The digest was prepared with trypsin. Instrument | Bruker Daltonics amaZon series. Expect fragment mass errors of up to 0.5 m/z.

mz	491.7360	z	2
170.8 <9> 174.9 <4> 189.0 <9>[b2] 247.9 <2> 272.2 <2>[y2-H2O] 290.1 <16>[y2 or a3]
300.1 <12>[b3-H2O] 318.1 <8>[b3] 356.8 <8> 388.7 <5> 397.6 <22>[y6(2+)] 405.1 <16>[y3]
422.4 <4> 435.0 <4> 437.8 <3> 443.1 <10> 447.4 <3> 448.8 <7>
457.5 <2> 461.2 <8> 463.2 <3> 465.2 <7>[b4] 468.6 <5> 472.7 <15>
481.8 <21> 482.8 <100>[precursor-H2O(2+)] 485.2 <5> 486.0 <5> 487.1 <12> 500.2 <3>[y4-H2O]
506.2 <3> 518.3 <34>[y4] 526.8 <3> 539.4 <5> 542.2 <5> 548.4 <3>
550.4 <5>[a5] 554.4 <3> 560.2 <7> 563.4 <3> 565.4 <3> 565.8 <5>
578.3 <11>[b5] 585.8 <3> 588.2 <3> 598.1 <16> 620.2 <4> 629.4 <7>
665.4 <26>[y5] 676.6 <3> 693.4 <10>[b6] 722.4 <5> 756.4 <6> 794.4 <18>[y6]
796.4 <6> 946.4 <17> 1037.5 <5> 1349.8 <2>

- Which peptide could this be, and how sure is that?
  STEFLDDR
Estimated probability: 99%

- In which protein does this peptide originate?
  Redox complex linked to DsrAB, iron-sulfur binding subunit (dsrO, A0A975GKP3), residues 120 to 127.